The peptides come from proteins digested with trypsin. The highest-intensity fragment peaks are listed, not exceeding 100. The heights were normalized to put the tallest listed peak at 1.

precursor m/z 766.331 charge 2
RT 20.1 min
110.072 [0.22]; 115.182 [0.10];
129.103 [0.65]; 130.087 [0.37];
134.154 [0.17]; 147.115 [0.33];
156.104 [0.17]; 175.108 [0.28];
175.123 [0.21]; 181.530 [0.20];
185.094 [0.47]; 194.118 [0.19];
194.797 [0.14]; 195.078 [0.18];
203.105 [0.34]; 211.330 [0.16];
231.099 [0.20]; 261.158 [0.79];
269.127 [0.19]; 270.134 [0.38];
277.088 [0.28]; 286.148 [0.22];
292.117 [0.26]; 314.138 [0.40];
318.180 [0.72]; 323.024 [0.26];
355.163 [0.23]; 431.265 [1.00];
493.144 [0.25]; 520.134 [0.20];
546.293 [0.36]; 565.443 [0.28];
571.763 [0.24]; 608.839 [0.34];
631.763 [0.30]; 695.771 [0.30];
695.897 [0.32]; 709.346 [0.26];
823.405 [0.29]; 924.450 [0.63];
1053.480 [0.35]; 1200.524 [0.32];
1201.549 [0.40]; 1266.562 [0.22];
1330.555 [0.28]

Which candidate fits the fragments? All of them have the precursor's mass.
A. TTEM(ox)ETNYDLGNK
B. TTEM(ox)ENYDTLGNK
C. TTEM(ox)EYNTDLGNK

Choose A, TTEM(ox)ETNYDLGNK. Count of matched b and y ions: 11 for A, 8 for B and 9 for C.

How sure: 99%
Ions assigned: 147.115 -> y1, 261.158 -> y2, 318.180 -> y3, 431.265 -> y4, 546.293 -> y5, 709.346 -> y6, 823.405 -> y7, 924.450 -> y8, 1053.480 -> y9, 1200.524 -> y10, 203.105 -> b2, 129.103 -> y1-18, 130.087 -> y1-17, 185.094 -> b2-18, 314.138 -> b3-18, 175.108 -> a2, 231.099 -> internal TE, 277.088 -> internal EM(ox)